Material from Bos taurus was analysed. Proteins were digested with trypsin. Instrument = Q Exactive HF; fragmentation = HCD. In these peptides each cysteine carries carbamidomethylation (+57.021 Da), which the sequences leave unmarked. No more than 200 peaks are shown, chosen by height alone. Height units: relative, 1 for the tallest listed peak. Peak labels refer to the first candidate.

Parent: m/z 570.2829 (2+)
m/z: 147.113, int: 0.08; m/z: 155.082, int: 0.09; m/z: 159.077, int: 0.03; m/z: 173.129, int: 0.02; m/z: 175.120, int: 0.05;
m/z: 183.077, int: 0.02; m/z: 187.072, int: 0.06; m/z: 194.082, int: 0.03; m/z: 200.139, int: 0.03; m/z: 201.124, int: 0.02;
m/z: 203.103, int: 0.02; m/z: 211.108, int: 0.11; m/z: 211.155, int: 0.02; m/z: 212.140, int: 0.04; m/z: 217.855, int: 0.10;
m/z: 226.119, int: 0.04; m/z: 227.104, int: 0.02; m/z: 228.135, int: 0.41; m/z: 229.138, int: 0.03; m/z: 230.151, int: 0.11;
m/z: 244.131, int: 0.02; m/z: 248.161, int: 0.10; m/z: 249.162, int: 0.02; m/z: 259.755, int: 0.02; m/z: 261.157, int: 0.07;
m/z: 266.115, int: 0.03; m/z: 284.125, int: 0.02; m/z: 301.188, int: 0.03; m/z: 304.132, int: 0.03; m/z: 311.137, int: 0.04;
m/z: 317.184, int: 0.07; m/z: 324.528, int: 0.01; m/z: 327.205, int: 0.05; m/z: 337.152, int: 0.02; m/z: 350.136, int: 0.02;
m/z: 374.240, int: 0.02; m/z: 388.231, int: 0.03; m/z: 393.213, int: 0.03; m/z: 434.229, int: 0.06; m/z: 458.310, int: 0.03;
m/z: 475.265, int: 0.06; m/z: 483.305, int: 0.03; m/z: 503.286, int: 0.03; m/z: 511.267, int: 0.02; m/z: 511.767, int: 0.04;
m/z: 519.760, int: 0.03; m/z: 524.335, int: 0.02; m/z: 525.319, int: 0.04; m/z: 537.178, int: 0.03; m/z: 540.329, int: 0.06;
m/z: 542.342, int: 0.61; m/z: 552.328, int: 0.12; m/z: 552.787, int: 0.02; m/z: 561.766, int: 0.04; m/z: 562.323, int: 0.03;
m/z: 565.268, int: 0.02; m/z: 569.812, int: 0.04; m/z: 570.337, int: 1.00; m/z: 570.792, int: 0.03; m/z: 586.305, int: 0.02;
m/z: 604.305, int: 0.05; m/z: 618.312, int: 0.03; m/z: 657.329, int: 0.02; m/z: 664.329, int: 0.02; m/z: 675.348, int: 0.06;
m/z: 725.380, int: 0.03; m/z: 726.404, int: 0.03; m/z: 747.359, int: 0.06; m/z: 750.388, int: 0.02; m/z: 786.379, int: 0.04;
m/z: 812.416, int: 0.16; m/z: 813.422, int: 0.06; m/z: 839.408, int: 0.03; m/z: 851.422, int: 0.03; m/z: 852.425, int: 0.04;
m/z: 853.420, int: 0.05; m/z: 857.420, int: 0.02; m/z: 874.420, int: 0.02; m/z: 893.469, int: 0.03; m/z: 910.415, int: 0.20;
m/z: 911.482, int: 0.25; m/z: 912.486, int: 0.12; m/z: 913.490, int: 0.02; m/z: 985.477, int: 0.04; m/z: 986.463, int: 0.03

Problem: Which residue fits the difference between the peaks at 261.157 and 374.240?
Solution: Taking the difference yields 113.083, in agreement with leucine or isoleucine (L/I), residue mass 113.084.

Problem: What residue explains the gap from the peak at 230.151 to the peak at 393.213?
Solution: Peak-to-peak difference 163.062; matches tyrosine (Y), residue mass 163.063.

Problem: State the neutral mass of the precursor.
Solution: It is 1138.551 Da, since (m/z − 1.00728) × 2 gives that value.

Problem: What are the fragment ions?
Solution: 147.113 is y1, 212.140 is b2-H2O, 230.151 is b2, 244.131 is y2-NH3, 261.157 is y2, 374.240 is y3, 393.213 is b3, 503.286 is y4, 519.760 is y8(2+), 561.766 is parent-NH3(2+), 618.312 is y5, 747.359 is y6, 910.415 is y7

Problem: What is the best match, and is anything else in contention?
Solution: TKYEDEINK (firm, 99%)

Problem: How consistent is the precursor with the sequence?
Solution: That is an error of +0.6 ppm, since the calculated m/z is 570.2826.

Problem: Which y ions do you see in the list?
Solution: y1, y2, y3, y4, y5, y6, y7 and y8.

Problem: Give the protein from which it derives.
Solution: Keratin, type II cytoskeletal 79 (KRT79, Q148H7), residues 232 to 240 (shared; other genes: 1).